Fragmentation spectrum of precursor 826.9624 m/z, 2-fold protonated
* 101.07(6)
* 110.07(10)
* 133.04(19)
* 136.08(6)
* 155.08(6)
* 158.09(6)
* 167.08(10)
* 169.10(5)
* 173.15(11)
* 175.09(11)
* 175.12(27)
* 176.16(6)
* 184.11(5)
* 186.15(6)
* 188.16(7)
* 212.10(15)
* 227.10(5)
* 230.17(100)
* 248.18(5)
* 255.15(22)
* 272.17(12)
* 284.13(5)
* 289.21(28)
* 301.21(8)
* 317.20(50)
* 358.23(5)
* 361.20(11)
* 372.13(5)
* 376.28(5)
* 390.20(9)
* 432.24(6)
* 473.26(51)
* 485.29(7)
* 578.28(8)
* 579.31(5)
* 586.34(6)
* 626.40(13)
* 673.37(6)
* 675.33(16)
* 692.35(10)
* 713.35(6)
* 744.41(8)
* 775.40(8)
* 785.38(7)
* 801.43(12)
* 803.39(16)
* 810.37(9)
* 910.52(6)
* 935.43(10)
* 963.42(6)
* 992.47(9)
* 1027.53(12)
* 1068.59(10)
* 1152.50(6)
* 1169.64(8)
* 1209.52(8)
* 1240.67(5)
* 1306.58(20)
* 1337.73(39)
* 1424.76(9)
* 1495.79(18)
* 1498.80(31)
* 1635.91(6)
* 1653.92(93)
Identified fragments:
158.09: y1-NH3
175.12: y1
230.17: intact tag
255.15: y2-NH3
272.17: y2
284.13: int GPE
289.21: a1
317.20: b1
485.29: b3
586.34: b4
626.40: y6
673.37: b5
744.41: b6
801.43: b7
1027.53: b9
Peptide call: [TMT6plex]-SPATSAGPELAGLPR [almost certain]
PTMs: a TMT 6/10/11-plex tag on the N-terminus
Chemical formula: C69[13C]4H122N19[15N]O23
Explained intensity: 34%
Protein: RNA-binding protein MEX3A (MEX3A, A1L020)
Position in protein: 428-442
Organism: Homo sapiens
Neutral mass: 1651.910 Da
Residues the ladder does not order: P2-A3, P8-E9, L10-L13

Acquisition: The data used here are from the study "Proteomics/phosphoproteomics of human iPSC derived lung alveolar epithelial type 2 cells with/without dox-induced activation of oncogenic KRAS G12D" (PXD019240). Species: Homo sapiens. Conditions of this sample: strain: iPSC line with NKX2-1 GFP and SFTPC tdTomato reporters; material: iPSC-derived alveolar epithelial type 2 cells; genotype: doxycycline-inducible KRAS G12D in AAVS1; extract: whole proteome; tmt mix: doxycycline vs vehicle. Proteolysis was carried out with trypsin. Instrument used: Q Exactive HF-X. Fragments with a clear isotope pattern were recalculated as singly charged ions.